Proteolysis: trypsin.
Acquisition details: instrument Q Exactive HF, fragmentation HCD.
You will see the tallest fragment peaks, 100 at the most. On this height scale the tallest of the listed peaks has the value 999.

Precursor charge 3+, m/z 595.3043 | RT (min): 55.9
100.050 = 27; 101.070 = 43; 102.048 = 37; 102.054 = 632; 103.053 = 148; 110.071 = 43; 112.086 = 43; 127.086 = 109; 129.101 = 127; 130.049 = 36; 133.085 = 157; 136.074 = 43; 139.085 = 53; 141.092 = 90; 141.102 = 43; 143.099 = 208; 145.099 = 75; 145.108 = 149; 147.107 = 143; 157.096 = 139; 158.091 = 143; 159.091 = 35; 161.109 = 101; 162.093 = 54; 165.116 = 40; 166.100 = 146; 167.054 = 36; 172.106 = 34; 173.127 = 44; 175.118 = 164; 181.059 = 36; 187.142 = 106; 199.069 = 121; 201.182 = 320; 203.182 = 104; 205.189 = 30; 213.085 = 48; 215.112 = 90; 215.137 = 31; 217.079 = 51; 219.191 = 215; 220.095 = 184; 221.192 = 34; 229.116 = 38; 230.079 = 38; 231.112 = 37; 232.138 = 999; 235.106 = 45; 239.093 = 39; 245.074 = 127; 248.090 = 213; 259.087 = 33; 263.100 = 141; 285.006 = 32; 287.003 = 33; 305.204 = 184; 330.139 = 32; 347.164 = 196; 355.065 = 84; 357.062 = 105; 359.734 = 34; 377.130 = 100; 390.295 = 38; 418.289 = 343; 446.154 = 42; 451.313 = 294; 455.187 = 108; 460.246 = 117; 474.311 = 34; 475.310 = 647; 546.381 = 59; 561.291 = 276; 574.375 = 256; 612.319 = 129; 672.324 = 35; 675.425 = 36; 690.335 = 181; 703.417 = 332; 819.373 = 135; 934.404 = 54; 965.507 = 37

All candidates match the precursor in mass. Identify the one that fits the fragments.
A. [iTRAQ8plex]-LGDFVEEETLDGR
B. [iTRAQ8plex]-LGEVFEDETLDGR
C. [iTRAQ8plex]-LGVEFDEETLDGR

C
Ion matches (b and y): 10 for A, 10 for B and 13 for C.

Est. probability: 99%
Peak annotations: 102.054 (immonium E), 112.086 (immonium R-17), 129.101 (internal-GV-28), 157.096 (internal-GV), 158.091 (y1-17), 175.118 (y1), 187.142 (internal-TL-28), 215.112 (y2-17), 215.137 (internal-TL), 217.079 (internal-DE-28), 229.116 (internal-VE), 232.138 (y2), 235.106 (internal-FD-28), 245.074 (internal-DE), 259.087 (internal-EE), 263.100 (internal-FD), 330.139 (y3-17), 347.164 (y3), 390.295 (a1), 418.289 (b1), 460.246 (y4), 475.310 (b2), 546.381 (a3), 561.291 (y5), 574.375 (b3), 672.324 (y6-18), 675.425 (a4), 690.335 (y6), 703.417 (b4), 819.373 (y7), 934.404 (y8), 965.507 (b6)